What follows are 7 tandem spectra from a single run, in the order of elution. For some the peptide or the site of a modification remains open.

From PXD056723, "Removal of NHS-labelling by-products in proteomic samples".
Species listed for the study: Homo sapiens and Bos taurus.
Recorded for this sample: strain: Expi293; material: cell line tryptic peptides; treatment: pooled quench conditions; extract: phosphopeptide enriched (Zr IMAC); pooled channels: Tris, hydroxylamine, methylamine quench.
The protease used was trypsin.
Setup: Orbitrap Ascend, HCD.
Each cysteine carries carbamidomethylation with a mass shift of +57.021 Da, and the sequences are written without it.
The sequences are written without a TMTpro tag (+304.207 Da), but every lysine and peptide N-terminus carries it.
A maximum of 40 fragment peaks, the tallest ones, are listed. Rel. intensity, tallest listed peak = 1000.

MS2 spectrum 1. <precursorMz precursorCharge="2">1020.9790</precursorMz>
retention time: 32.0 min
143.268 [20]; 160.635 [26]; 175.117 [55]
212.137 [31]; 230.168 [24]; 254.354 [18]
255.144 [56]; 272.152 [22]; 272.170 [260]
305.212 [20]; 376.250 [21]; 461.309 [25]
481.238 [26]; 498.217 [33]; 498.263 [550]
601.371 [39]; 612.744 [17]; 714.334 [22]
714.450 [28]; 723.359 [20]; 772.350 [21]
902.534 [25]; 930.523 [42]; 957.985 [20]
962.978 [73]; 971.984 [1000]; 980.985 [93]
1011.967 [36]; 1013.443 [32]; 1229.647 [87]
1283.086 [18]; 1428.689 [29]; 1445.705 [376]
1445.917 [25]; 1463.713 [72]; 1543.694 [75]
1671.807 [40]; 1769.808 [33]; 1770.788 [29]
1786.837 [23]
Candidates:
1. RAS[+79.9663]ISEPSDTDPEPR: favoured
2. RASIS[+79.9663]EPSDTDPEPR: outside chance
The peaks do not settle the modification site.
Interpreted peaks (first sequence):
175.117,y1+
255.144,y2-NH3+
272.170,y2+
305.212,intact tag
461.309,b1+
481.238,y4-NH3+
498.217,y9-H2O++
498.263,y4+
601.371,b3-H3PO4+
714.334,y6+
714.450,b4-H3PO4+
723.359,b11-H3PO4++
772.350,b11++
930.523,b6-H3PO4+
971.984,precursor-H3PO4++
1011.967,precursor-H2O++
1013.443,y9+
1229.647,b9-H3PO4+
1428.689,b10+
1445.705,b11-H3PO4+
1543.694,b11+
1671.807,b13-H3PO4+
1769.808,b13+

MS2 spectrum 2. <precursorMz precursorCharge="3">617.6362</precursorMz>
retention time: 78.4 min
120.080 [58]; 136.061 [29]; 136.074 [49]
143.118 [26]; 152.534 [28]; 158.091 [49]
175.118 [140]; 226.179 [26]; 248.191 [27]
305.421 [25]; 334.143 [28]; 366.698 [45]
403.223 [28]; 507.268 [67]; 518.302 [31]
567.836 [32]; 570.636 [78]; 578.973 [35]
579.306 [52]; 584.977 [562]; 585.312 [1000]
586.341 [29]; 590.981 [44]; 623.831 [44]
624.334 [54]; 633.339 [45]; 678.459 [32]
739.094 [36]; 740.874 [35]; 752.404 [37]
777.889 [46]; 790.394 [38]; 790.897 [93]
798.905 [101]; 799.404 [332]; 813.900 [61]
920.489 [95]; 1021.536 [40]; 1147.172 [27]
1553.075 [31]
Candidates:
1. SDS[+79.9663]RTPAFSPFVR: secure
Formula: C73[13C]7H125N20[15N]2O26P; Calculated monoisotopic mass: 1849.9049 Da
Interpreted peaks:
120.080,imm(F)
158.091,y1-NH3+
175.118,y1+
366.698,b4-H3PO4++
403.223,y7-H2O++
507.268,b2+
518.302,y4+
584.977,precursor-H3PO4+++
585.312,precursor-H3PO4+++ iso1
623.831,y11-H3PO4++
624.334,y11-H3PO4++ iso1
752.404,y6+
920.489,y8+
1021.536,y9+

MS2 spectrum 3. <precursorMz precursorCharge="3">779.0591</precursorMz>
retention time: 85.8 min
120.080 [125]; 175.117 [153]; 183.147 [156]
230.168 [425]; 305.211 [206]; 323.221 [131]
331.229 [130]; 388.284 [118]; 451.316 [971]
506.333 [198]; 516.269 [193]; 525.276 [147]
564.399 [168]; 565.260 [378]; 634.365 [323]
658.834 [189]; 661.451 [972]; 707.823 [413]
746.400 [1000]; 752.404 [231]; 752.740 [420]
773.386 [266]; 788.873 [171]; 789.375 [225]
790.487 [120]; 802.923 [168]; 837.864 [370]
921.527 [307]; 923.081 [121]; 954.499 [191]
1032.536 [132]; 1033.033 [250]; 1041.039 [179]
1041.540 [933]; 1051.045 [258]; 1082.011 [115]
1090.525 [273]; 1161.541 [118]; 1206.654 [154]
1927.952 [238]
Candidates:
1. TLDRS[+79.9663]GDLGDMEPLK: probable
Formula: C84[13C]14H166N21[15N]4O35PS; Calculated monoisotopic mass: 2334.1788 Da
Interpreted peaks:
305.211,intact tag
331.229,y3++
451.316,y1+
516.269,b7-H3PO4++
564.399,y2+
565.260,b7++
634.365,b3+
658.834,b10-H3PO4++
661.451,y3+
707.823,b10++
746.400,precursor-H3PO4+++
773.386,precursor-NH3+++
788.873,b12-H3PO4++
789.375,b12-H3PO4++ iso1
790.487,y4+
837.864,b12++
921.527,y5+
1206.654,y8+

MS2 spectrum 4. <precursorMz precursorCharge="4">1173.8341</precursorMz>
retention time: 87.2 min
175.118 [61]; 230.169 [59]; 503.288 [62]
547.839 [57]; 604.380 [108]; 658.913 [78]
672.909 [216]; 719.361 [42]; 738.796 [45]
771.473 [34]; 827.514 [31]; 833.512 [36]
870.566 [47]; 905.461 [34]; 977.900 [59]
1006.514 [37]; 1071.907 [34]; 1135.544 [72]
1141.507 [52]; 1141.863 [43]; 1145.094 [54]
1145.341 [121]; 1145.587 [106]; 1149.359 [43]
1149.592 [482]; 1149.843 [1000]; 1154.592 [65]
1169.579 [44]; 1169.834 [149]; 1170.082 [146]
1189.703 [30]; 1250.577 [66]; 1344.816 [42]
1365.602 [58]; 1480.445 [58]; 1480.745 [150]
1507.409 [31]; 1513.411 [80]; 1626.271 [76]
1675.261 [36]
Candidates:
1. KTQQLHPVLQKPSVFGNDS[+79.9663]DDDDETSVSESLQR: uncertain
2. KTQQLHPVLQKPS[+79.9663]VFGNDSDDDDETSVSESLQR: outside chance
The peaks do not settle the modification site.
Interpreted peaks (first sequence):
175.118,y1+
503.288,y4+
547.839,b4++
604.380,b5++
672.909,b6++
719.361,y6+
738.796,b11+++
827.514,b9++
870.566,int(PVLQK)
905.461,y8+
1006.514,y9+
1135.544,y10+
1169.579,precursor-NH3++++
1169.834,precursor-NH3++++ iso1
1170.082,precursor-NH3++++ iso2
1250.577,y11+
1344.816,b6+
1365.602,y12+

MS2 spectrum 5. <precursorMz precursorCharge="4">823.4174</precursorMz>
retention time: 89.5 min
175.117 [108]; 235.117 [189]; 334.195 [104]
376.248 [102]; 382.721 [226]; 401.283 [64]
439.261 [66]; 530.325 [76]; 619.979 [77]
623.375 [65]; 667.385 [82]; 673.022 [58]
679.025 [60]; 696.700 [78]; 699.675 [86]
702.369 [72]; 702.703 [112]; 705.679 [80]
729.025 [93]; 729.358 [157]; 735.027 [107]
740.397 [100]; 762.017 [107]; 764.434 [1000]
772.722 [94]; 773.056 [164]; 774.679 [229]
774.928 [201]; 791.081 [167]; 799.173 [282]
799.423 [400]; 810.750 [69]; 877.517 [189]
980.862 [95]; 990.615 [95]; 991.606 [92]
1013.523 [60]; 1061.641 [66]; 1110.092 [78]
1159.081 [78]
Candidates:
1. APS[+79.9663]RKDSLES[+79.9663]DSSTAIIPHELIR: outside chance
2. APS[+79.9663]RKDS[+79.9663]LESDSSTAIIPHELIR: outside chance
3. APS[+79.9663]RKDSLESDS[+79.9663]STAIIPHELIR: outside chance
4. APS[+79.9663]RKDSLESDSS[+79.9663]TAIIPHELIR: outside chance
The peaks do not settle the modification site.
Interpreted peaks (first sequence):
175.117,y1+
334.195,y5++
376.248,b1+
382.721,y6++
401.283,y3+
439.261,y7++
530.325,y4+
623.375,b6-H3PO4++
667.385,y5+
764.434,y6+
877.517,y7+
1061.641,y9+

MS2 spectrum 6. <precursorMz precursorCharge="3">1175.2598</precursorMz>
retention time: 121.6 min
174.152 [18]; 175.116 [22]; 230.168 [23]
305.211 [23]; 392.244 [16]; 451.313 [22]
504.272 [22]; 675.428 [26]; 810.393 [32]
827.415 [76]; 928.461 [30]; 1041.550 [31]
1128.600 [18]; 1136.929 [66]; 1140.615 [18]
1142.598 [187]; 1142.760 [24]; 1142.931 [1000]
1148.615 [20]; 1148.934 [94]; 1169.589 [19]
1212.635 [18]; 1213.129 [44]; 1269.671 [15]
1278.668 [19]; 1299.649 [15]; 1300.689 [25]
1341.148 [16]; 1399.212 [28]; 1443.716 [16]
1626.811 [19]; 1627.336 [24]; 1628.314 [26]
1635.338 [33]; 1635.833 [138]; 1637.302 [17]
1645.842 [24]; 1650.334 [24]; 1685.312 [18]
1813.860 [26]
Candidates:
1. SGLS[+79.9663]LEELRIVEGQGQSSEVITPPEEISR: favoured
2. S[+79.9663]GLSLEELRIVEGQGQSSEVITPPEEISR: outside chance
The peaks do not settle the modification site.
Interpreted peaks (first sequence):
175.116,y1+
305.211,intact tag
392.244,b1+
504.272,y4+
810.393,y7-NH3+
827.415,y7+
928.461,y8+
1041.550,y9+
1140.615,y10+
1142.598,precursor-H3PO4+++
1169.589,precursor-NH3+++
1212.635,y22++
1213.129,y22++ iso1
1269.671,y11+
1443.716,y13+
1813.860,y17+

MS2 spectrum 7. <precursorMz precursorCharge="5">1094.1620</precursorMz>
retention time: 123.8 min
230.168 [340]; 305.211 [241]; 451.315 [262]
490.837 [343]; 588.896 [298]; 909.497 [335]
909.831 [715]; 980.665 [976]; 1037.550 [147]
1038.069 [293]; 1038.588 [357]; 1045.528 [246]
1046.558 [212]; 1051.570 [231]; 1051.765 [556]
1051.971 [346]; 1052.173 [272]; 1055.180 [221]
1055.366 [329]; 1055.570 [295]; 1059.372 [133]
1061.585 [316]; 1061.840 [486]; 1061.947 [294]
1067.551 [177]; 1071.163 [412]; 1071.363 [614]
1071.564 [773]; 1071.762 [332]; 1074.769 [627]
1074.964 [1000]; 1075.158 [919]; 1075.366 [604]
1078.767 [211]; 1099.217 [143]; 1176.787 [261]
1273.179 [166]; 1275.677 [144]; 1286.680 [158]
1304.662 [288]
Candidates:
1. SVVS[+79.9663]DLEADDVKGSVPLSSS[+79.9663]PPATHFPDETEITNPVPKK: outside chance
2. SVVS[+79.9663]DLEADDVKGSVPLSS[+79.9663]SPPATHFPDETEITNPVPKK: outside chance
3. SVVS[+79.9663]DLEADDVKGSVPLS[+79.9663]SSPPATHFPDETEITNPVPKK: outside chance
The peaks do not settle the modification site.
Interpreted peaks (first sequence):
305.211,intact tag
451.315,y1+
490.837,y3++
588.896,y5++
909.497,y19+++
909.831,y19+++ iso1
980.665,y3+
1038.588,y13++
1046.558,b15-H3PO4++
1176.787,y5+